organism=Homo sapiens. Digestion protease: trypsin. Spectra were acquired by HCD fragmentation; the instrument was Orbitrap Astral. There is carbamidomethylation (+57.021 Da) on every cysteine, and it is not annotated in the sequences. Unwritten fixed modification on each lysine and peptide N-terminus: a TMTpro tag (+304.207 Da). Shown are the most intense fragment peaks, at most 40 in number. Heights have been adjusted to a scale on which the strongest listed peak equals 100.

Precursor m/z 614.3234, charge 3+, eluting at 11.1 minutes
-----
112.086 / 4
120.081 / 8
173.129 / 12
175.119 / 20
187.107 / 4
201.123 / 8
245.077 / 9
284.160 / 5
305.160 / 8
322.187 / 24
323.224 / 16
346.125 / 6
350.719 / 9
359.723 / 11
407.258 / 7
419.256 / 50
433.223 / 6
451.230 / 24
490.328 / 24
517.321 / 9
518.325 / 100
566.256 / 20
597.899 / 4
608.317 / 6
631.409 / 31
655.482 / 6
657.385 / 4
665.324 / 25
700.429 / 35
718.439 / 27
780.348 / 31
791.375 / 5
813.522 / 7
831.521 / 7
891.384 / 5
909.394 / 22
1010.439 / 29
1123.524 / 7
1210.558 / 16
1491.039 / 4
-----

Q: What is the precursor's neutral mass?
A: That works out to 1839.948 Da: (m/z − 1.00728) × 3.

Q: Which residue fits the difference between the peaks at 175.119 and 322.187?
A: The distance between the peaks is 147.068, which fits the residue mass of phenylalanine (F), 147.068.

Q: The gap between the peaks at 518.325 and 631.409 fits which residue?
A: Subtraction gives 113.084, which matches the residue mass of leucine or isoleucine (L/I) (113.084).

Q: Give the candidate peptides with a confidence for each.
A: NVISLTEDVDEFR (very high)

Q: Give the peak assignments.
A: 518.325 is b2, 419.256 is b1, 700.429 is b4-H2O, 631.409 is b3, 780.348 is y6, 1010.439 is y8, 718.439 is b4, 665.324 is y5, 490.328 is a2, 451.230 is y3, 322.187 is y2, 909.394 is y7, 175.119 is y1, 566.256 is y4, 1210.558 is y10, 173.129 is int IS-CO, 245.077 is int ED, 201.123 is int IS, 305.160 is y2-NH3, 120.081 is imm F, 1123.524 is y9, 831.521 is b5, 346.125 is int TED, 608.317 is precursor-H2O+++, 433.223 is y3-H2O, 891.384 is y7-H2O, 112.086 is imm R-NH3

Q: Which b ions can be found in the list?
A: b1, b2, b3, b4 and b5.